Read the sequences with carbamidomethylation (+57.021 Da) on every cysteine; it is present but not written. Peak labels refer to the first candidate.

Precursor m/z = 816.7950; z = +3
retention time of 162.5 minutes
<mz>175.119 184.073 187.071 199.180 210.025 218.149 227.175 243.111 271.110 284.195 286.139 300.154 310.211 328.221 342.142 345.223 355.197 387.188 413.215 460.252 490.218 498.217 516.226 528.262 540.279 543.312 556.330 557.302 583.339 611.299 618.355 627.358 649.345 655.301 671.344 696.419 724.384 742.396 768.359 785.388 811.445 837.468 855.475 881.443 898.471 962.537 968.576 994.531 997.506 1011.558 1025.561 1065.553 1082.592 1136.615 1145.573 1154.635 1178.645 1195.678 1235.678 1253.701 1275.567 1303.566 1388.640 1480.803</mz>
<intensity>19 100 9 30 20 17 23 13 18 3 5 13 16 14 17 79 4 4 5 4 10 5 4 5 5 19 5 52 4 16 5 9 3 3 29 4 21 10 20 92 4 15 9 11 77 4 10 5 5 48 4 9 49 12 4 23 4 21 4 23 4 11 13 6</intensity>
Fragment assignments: 175.119 -> y(1), 345.223 -> y(3), 460.252 -> y(4), 557.302 -> y(5), 671.344 -> y(6), 785.388 -> y(7), 898.471 -> y(8), 1011.558 -> y(9), 1082.592 -> y(10), 1195.678 -> y(11), 1480.803 -> y(14), 227.175 -> b(2), 328.221 -> b(3), 556.330 -> b(5), 742.396 -> b(7), 855.475 -> b(8), 968.576 -> b(9), 1154.635 -> b(11), 1253.701 -> b(12), 540.279 -> y(5)-NH3, 768.359 -> y(7)-NH3, 881.443 -> y(8)-NH3, 994.531 -> y(9)-NH3, 1065.553 -> y(10)-NH3, 1178.645 -> y(11)-NH3, 310.211 -> b(3)-H2O, 724.384 -> b(7)-H2O, 837.468 -> b(8)-H2O, 1136.615 -> b(11)-H2O, 1235.678 -> b(12)-H2O, 199.180 -> a(2), 187.071 -> int(GE), 284.195 -> int(ILG), 286.139 -> int(IN(deam)G), 300.154 -> int(GEI), 387.188 -> int(TIN(deam)G)
Putative peptide: LLTIN(deam)GEILGEVLAILNNPDGLR, 98%
Molecular formula: C109H186N28O35
Calculated mass: 2447.3635 Da
Mass error: -0.2 ppm
Explained intensity: 70%
Protein's organism: Salmo salar
Order not fixed by the main ion series: I4-N5, G6-E7, G10-E11, G21-L22

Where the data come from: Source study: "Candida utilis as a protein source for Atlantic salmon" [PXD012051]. Sample species: Salmo salar. Proteolytic enzyme: trypsin. The measurements were made on Q Exactive.